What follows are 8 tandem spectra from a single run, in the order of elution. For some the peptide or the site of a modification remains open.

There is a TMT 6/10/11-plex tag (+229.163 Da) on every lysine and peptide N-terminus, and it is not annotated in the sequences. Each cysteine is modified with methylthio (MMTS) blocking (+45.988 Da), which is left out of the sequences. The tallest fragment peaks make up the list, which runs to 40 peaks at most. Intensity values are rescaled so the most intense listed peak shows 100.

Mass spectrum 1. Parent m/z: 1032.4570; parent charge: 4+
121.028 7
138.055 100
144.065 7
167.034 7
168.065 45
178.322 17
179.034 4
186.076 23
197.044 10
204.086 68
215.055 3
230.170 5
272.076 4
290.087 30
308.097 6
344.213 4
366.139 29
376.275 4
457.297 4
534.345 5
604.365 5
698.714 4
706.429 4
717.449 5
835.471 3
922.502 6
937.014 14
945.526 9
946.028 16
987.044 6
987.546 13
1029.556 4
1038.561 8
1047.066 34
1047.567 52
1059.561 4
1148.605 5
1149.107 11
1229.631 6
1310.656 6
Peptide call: NLFLN(+2236.76)HSETASAK
Confidence in the match: strong, 90%
Alternatives: none
Assigned peaks: ox HexNAc fragment = 138.06 | ox HexNAc fragment = 144.07 | ox HexNAc-2H2O = 168.07 | ox HexNAc-H2O = 186.08 | ox HexNAc = 204.09 | cleaved tag = 230.17 | ox NeuGc-H2O = 290.09 | ox NeuGc = 308.10 | b1 = 344.21 | ox HexHexNAc = 366.14 | y1 = 376.28 | b2 = 457.30 | y3 = 534.35 | b3 = 604.37 | y5 = 706.43 | b4 = 717.45 | y6 = 835.47 | y7 = 922.50 | Y0^2+ = 945.53 | Y0^2+ isotope = 946.03 | b7-NH3 = 1038.56 | Y1^2+ = 1047.07 | Y1^2+ isotope = 1047.57 | y8 = 1059.56 | Y2^2+ = 1148.61 | Y2^2+ isotope = 1149.11 | Y3^2+ = 1229.63 | Y4^2+ = 1310.66

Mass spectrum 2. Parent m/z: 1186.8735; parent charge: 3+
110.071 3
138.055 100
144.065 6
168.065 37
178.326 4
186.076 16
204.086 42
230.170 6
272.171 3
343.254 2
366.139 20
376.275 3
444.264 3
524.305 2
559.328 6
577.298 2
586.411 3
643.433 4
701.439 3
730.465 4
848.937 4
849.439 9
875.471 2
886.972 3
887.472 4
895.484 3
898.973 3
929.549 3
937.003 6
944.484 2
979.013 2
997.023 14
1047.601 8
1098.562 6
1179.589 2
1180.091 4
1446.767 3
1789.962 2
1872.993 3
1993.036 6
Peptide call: ITDIENGTFANIPR plus an N-glycan near 1769 Da; its composition is open
Confidence in the match: strong, 90%
Alternatives: none
Assigned peaks: ox HexNAc fragment = 138.06 | ox HexNAc fragment = 144.07 | ox HexNAc-2H2O = 168.07 | ox HexNAc-H2O = 186.08 | ox HexNAc = 204.09 | cleaved tag = 230.17 | y2 = 272.17 | b1 = 343.25 | ox HexHexNAc = 366.14 | b3 = 559.33 | y8 = 875.47 | Y0^2+ = 895.48 | Y1^2+ = 997.02 | Y2^2+ = 1098.56 | Y3^2+ = 1179.59 | Y3^2+ isotope = 1180.09 | Y0 = 1789.96 | Y1 = 1993.04

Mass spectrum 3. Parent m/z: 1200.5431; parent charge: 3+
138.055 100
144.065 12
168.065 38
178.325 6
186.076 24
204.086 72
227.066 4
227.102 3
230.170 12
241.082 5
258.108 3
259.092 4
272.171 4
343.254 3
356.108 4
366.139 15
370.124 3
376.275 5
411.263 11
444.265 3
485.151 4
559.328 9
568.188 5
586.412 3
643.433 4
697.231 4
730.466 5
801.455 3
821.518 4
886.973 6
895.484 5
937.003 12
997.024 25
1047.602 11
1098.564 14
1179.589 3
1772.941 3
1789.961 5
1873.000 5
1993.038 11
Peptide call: ITDIEN(+1809.67)GTFANIPR
Confidence in the match: strong, 90%
Alternatives: none
Assigned peaks: ox HexNAc fragment = 138.06 | ox HexNAc fragment = 144.07 | ox HexNAc-2H2O = 168.07 | ox HexNAc-H2O = 186.08 | ox HexNAc = 204.09 | cleaved tag = 230.17 | y2 = 272.17 | b1 = 343.25 | ox HexHexNAc = 366.14 | b3 = 559.33 | b5 = 801.46 | Y0^2+ = 895.48 | Y1^2+ = 997.02 | Y2^2+ = 1098.56 | Y3^2+ = 1179.59 | Y0 = 1789.96 | Y1 = 1993.04

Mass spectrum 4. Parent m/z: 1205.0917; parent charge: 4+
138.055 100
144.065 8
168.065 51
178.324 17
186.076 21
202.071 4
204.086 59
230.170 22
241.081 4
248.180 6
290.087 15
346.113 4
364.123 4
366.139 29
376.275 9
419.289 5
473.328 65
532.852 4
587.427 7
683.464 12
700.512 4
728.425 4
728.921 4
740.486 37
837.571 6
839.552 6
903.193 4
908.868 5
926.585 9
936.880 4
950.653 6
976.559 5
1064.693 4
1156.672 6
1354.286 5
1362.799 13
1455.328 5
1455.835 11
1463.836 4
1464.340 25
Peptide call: KLHINYNN(+2091.72)LTESVGPLPK isolated at M+1
Confidence in the match: strong, 90%
Alternatives: none
Assigned peaks: ox HexNAc fragment = 138.06 | ox HexNAc fragment = 144.07 | ox HexNAc-2H2O = 168.07 | ox HexNAc-H2O = 186.08 | ox HexNAc = 204.09 | cleaved tag = 230.17 | ox NeuGc-H2O = 290.09 | ox HexHexNAc = 366.14 | y1 = 376.28 | b3^2+ = 419.29 | y2 = 473.33 | b5^2+ = 532.85 | b1 = 587.43 | y4 = 683.46 | b2 = 700.51 | b8^2+ = 728.43 | b8^2+ isotope = 728.92 | y5 = 740.49 | b3 = 837.57 | y6 = 839.55 | Y0^3+ = 908.87 | y7 = 926.59 | b4 = 950.65 | Y1^3+ = 976.56 | b5 = 1064.69 | y9 = 1156.67 | Y0^2+ = 1362.80 | b8 = 1455.84 | Y1^2+ = 1464.34

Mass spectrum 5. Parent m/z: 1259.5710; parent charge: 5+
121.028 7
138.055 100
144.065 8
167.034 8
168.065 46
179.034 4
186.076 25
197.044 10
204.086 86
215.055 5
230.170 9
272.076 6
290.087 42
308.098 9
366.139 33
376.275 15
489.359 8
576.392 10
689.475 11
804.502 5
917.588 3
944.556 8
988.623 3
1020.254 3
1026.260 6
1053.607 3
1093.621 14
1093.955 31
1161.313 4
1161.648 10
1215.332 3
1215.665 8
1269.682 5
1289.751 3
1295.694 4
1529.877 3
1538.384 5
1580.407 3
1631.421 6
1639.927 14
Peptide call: NAKGDEKEN(+3216.08)ITAEALDLSLK isolated at M+2
Confidence in the match: strong, 90%
Alternatives: none
Assigned peaks: ox HexNAc fragment = 138.06 | ox HexNAc fragment = 144.07 | ox HexNAc-2H2O = 168.07 | ox HexNAc-H2O = 186.08 | ox HexNAc = 204.09 | cleaved tag = 230.17 | ox NeuGc-H2O = 290.09 | ox NeuGc = 308.10 | ox HexHexNAc = 366.14 | y1 = 376.28 | y2 = 489.36 | y3 = 576.39 | y4 = 689.48 | y5 = 804.50 | y6 = 917.59 | b5 = 944.56 | y7 = 988.62 | Y1^3+ = 1093.62 | Y1^3+ isotope = 1093.96 | Y2^3+ = 1161.31 | Y2^3+ isotope = 1161.65 | Y3^3+ = 1215.33 | Y3^3+ isotope = 1215.67 | y10 = 1289.75 | Y0^2+ = 1538.38 | Y1^2+ = 1639.93

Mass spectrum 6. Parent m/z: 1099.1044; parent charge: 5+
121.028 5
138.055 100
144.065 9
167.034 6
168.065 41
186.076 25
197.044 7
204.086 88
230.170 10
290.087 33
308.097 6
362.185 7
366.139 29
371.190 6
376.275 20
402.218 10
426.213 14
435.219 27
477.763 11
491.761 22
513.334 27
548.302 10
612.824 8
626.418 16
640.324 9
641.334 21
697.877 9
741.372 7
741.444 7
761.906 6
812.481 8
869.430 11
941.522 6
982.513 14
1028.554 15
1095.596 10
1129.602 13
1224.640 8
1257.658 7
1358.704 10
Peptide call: no reliable match

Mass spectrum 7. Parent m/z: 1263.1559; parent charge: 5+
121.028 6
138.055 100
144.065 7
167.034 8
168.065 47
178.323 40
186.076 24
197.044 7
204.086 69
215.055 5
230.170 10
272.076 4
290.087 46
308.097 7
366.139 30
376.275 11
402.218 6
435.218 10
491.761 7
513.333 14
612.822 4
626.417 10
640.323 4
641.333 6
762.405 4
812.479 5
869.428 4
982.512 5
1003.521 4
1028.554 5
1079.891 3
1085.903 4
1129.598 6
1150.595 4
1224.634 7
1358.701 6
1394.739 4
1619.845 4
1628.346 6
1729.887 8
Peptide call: no peptide assigned

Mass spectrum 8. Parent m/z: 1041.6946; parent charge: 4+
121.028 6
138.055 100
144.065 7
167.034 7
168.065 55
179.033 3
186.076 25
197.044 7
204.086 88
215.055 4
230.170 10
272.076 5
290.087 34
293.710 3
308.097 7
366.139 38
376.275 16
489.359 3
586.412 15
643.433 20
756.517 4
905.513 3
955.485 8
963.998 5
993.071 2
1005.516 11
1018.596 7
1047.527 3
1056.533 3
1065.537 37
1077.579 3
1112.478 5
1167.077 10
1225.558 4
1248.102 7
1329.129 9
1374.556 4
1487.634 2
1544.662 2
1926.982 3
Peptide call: N(+2236.76)STLCDLCIGPLK
Confidence in the match: strong, 90%
Alternatives: none
Assigned peaks: ox HexNAc fragment = 138.06 | ox HexNAc fragment = 144.07 | ox HexNAc-2H2O = 168.07 | ox HexNAc-H2O = 186.08 | ox HexNAc = 204.09 | cleaved tag = 230.17 | ox NeuGc-H2O = 290.09 | y3^2+ = 293.71 | ox NeuGc = 308.10 | ox HexHexNAc = 366.14 | y1 = 376.28 | y2 = 489.36 | y3 = 586.41 | y4 = 643.43 | y5 = 756.52 | y6 = 905.51 | Y0^2+ = 964.00 | y7 = 1018.60 | Y1^2+ = 1065.54 | Y2^2+ = 1167.08 | Y3^2+ = 1248.10 | Y4^2+ = 1329.13 | Y0 = 1926.98

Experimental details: Species sampled: Mus musculus. The enzyme used for digestion was trypsin. Mass spectrometer: Orbitrap Fusion Lumos.